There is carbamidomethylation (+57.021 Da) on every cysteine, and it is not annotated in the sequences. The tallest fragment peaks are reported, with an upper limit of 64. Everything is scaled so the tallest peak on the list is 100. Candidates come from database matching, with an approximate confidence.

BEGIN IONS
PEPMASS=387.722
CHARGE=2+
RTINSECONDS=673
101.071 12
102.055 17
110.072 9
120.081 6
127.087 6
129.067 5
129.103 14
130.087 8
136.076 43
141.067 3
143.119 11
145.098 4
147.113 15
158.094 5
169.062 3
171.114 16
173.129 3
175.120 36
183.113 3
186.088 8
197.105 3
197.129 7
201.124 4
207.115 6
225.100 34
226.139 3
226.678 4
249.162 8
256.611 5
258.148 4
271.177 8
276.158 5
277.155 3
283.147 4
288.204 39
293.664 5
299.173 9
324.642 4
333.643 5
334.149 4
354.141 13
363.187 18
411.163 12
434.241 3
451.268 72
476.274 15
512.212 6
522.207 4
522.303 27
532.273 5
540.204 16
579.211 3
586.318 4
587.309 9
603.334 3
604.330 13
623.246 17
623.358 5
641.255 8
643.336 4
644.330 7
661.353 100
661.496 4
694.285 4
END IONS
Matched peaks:
mz,ion
147.113,y1
276.158,y2
363.187,y3
476.274,y4
604.330,y5
661.353,y6
171.114,b2
299.173,b3
129.103,y1-H2O
130.087,y1-NH3
258.148,y2-H2O
586.318,y5-H2O
587.309,y5-NH3
293.664,y5-H2O++
643.336,y6-H2O
644.330,y6-NH3
143.119,a2
271.177,a3
101.071,immonium Q
102.055,immonium E
First choice: IGQLSEK, probability 0.99
Chemical formula: C33H59N9O12
Calculated mass: 773.4283 Da
Bond coverage: 6 of 6
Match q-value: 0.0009
Precursor neutral mass: 773.429 Da

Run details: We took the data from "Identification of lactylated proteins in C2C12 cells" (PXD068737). The sample was prepared from Mus musculus. Cleavage enzyme: trypsin. Mass spectrometer: Orbitrap Exploris 480. Fragmentation method: HCD.